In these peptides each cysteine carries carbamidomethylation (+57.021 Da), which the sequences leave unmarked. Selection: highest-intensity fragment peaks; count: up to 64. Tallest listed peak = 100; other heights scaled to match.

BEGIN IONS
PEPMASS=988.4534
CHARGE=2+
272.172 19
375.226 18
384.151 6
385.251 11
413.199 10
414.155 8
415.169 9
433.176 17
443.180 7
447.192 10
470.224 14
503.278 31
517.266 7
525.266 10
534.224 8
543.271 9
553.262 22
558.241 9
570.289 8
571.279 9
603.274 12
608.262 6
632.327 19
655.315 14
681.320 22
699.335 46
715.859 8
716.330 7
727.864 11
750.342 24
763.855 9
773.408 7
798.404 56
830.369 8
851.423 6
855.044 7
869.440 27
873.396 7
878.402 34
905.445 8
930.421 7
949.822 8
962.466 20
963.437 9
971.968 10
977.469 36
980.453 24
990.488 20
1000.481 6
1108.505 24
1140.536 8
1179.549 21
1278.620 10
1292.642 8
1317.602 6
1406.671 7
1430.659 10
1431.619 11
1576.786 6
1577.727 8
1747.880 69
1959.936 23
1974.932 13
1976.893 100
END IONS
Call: MVSDIN(-nh3)NAWGCLEQVEK
ID confidence: 0.20
Other candidates: MVSDINN(-nh3)AWGCLEQVEK (prob. 0.20)
Too few site-determining ions to place the modification firmly.
Measured neutral mass: 1974.892 Da
Explained peaks (first sequence):
375.226: y3
415.169: b4-H2O
433.176: b4
632.327: y5
763.855: y13-NH3^2
873.396: y15^2
905.445: y7
962.466: y8

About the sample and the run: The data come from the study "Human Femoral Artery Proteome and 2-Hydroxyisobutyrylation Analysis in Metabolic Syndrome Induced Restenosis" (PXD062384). Organism: Homo sapiens. The peptides come from proteins digested with trypsin. Instrument for these spectra: timsTOF Pro. Note that fragments of known charge are reported as if singly charged.